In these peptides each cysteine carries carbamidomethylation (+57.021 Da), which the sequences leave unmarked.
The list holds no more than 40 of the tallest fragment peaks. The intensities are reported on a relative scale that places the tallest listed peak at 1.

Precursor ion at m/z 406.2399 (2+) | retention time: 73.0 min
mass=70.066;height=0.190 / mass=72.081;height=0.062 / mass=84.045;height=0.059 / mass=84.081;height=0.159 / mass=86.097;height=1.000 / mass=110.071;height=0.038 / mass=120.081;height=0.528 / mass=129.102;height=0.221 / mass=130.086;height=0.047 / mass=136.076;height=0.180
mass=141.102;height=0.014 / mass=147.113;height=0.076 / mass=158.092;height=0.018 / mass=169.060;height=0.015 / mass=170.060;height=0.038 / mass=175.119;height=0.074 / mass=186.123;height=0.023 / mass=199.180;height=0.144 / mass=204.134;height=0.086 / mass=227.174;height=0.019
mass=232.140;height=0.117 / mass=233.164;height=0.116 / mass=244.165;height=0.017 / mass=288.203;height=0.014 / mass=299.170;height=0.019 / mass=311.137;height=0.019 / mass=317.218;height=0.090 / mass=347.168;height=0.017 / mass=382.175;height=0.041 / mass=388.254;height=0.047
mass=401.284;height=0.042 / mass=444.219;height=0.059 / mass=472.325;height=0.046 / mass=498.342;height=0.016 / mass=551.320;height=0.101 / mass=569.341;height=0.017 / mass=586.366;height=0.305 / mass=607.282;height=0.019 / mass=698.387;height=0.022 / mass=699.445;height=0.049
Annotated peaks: 84.081 (imm(K-NH3)); 86.097 (imm(L/I)); 120.081 (imm(F)); 129.102 (y1-H2O); 130.086 (y1-NH3); 136.076 (imm(Y)); 147.113 (y1); 186.123 (y2-H2O); 204.134 (y2); 233.164 (a2); 311.137 (FY internal); 317.218 (y3); 382.175 (FYA internal); 388.254 (y4); 551.320 (y5); 698.387 (y6)
Top candidate: LFYALGK
Confidence: 99%
Modifications: none
Calculated mass: 810.4640 Da
Error: +1.6 ppm
Matched intensity: 66%
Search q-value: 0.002
From protein: SEC31 (MEDL_46366, A0A8S3TJB1)

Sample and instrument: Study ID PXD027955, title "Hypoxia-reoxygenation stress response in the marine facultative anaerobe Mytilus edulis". The sample originates from Mytilus edulis. Sample conditions: material: digestive gland mitochondria; extract: phosphoprotein enrichment; treatment: normoxic control. Digestion of the proteins employed trypsin. Data were collected on Q Exactive.